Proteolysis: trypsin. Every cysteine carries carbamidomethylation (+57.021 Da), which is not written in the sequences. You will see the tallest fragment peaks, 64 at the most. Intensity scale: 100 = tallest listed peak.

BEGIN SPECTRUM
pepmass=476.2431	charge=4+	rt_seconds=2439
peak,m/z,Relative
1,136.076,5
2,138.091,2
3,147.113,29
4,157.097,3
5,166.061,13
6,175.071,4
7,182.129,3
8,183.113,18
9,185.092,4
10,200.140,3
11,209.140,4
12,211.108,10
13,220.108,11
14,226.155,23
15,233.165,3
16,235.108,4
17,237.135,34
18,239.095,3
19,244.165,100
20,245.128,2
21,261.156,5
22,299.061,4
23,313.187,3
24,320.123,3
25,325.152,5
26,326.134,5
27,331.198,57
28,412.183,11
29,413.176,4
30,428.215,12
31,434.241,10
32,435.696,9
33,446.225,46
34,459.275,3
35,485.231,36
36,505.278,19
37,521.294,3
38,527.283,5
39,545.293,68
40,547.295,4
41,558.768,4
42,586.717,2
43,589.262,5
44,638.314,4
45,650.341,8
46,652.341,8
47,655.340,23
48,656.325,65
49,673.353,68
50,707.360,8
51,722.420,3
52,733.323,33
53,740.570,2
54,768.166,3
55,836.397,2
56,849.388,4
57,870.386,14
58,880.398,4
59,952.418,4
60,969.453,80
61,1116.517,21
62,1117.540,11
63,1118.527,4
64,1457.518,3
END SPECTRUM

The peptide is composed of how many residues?
It contains 16 residues.

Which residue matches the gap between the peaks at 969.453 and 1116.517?
The spacing of 147.064 matches phenylalanine (F), whose residue mass is 147.068.

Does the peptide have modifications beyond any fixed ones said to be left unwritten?
No modifications to list.

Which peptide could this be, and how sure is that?
VHRQEGFDFIQVDSPK (very strong)

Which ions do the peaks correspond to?
y1	147.113
y3-H2O++	157.097
SP internal	185.092
a2	209.140
y2-H2O	226.155
b2	237.135
y2	244.165
y3-H2O	313.187
GFD internal	320.123
y3	331.198
y4-H2O	428.215
y4	446.225
b8++	485.231
b4	521.294
y5-H2O	527.283
y5	545.293
b9++	558.768
b5	650.341
y6-H2O	655.340
y6-NH3	656.325
y6	673.353
b6	707.360
b8	969.453
b9	1116.517

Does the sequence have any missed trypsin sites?
1 altogether: after R3.

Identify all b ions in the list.
b2, b4, b5, b6, b8 and b9.

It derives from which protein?
Glycine--tRNA ligase beta subunit (glyS, P56454, Helicobacter pylori), residues 195 to 210.

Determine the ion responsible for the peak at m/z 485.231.
You are looking at b8++ at m/z 485.231, which corresponds to the first 8 residues (VHRQEGFD), charge 2+.